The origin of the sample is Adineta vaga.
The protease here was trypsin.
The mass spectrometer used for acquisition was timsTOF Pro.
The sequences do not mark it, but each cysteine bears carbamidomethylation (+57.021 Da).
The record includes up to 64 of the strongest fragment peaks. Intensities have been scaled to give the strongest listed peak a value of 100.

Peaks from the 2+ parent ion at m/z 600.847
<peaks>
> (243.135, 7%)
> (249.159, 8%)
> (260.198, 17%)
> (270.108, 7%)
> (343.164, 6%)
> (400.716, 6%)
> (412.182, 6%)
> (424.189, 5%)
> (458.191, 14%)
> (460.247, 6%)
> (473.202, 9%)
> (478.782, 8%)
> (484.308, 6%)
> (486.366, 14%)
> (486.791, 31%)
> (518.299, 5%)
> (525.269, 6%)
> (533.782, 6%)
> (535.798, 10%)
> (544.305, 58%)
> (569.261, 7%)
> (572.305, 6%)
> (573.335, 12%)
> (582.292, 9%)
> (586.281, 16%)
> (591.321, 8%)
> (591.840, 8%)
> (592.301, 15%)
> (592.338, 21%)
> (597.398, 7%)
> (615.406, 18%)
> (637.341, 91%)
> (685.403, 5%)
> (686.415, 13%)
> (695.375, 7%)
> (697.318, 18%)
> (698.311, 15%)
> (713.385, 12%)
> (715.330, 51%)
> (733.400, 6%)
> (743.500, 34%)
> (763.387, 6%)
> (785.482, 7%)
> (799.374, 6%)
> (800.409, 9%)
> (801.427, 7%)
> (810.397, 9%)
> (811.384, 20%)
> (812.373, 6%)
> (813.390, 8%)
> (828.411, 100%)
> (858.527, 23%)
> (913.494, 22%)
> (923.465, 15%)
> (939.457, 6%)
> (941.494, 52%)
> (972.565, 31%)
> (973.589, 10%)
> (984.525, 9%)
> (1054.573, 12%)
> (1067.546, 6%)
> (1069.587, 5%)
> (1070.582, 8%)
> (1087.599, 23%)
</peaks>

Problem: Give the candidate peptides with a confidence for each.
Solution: LDNDKELILK (0.99)

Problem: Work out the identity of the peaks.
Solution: 260.20 [y2], 486.37 [y4], 615.41 [y5], 743.50 [y6], 858.53 [y7], 972.57 [y8], 486.79 [y8^2+], 1087.60 [y9], 544.31 [y9^2+], 343.16 [b3], 458.19 [b4], 586.28 [b5], 715.33 [b6], 828.41 [b7], 941.49 [b8], 1054.57 [b9], 597.40 [y5-18], 1069.59 [y9-18], 1070.58 [y9-17], 535.80 [y9-17^2+], 569.26 [b5-17], 697.32 [b6-18], 698.31 [b6-17], 810.40 [b7-18], 811.38 [b7-17], 923.47 [b8-18], 913.49 [a8], 591.84 [p-18^2+], 592.34 [p-17^2+], 243.14 [internal EL], 473.20 [internal DNDK]

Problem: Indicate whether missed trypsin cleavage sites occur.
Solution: 1, after K5.